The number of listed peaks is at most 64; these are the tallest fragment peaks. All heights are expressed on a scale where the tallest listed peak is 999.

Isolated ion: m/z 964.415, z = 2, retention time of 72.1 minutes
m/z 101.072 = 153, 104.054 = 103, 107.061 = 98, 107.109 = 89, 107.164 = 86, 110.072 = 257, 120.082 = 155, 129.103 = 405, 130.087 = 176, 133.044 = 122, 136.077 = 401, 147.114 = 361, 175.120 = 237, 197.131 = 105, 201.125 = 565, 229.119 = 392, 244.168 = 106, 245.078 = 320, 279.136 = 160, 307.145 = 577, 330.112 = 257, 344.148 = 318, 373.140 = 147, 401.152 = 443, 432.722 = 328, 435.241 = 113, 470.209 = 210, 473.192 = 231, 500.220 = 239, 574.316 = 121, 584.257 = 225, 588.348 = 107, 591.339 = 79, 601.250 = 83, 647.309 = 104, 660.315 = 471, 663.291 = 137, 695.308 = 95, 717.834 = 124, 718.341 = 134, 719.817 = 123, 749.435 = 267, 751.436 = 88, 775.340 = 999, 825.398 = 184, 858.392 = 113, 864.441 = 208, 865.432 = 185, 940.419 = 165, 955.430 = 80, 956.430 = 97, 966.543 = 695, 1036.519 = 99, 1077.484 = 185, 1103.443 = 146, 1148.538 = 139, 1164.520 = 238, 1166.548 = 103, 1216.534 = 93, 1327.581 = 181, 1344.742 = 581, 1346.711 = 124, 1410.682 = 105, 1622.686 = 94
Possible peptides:
- DLDEQYSHDLQNYC[Carbamidomethyl]K - 99%
Modifications: carbamidomethylation on C14; Monoisotopic mass: 1926.8054 Da; Explained intensity: 42%; Bonds covered: 13 of 14; Taxon: Candida albicans; Order taken from the database: D1-L2
Ion assignments:
m/z 101.072 = 153 (immonium Q), 104.054 = 103 (unknown), 107.061 = 98 (unknown), 107.109 = 89 (unknown), 107.164 = 86 (unknown), 110.072 = 257 (immonium H), 120.082 = 155 (unknown), 129.103 = 405 (y1-H2O), 130.087 = 176 (y1-NH3), 133.044 = 122 (immonium C(cam)), 136.077 = 401 (immonium Y), 147.114 = 361 (y1), 175.120 = 237 (unknown), 197.131 = 105 (unknown), 201.125 = 565 (a2), 229.119 = 392 (b2), 244.168 = 106 (unknown), 245.078 = 320 (unknown), 279.136 = 160 (unknown), 307.145 = 577 (y2), 330.112 = 257 (unknown), 344.148 = 318 (b3), 373.140 = 147 (int(DEQ)), 401.152 = 443 (unknown), 432.722 = 328 (unknown), 435.241 = 113 (unknown), 470.209 = 210 (y3), 473.192 = 231 (b4), 500.220 = 239 (unknown), 574.316 = 121 (unknown), 584.257 = 225 (y4), 588.348 = 107 (unknown), 591.339 = 79 (unknown), 601.250 = 83 (b5), 647.309 = 104 (unknown), 660.315 = 471 (unknown), 663.291 = 137 (unknown), 695.308 = 95 (unknown), 717.834 = 124 (unknown), 718.341 = 134 (unknown), 719.817 = 123 (y11-NH3 2+), 749.435 = 267 (unknown), 751.436 = 88 (unknown), 775.340 = 999 (unknown), 825.398 = 184 (y6), 858.392 = 113 (unknown), 864.441 = 208 (unknown), 865.432 = 185 (unknown), 940.419 = 165 (y7), 955.430 = 80 (unknown), 956.430 = 97 (unknown), 966.543 = 695 (unknown), 1036.519 = 99 (unknown), 1077.484 = 185 (y8), 1103.443 = 146 (b9), 1148.538 = 139 (unknown), 1164.520 = 238 (y9), 1166.548 = 103 (unknown), 1216.534 = 93 (b10), 1327.581 = 181 (y10), 1344.742 = 581 (unknown), 1346.711 = 124 (unknown), 1410.682 = 105 (unknown), 1622.686 = 94 (unknown)

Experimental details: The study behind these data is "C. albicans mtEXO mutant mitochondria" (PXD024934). Biological source: Candida albicans. The sample: material: isolated mitochondria; extract: FASP trypsin digest. Peptides were generated by digestion with trypsin. Instrument = LTQ Orbitrap Elite; fragmentation = HCD.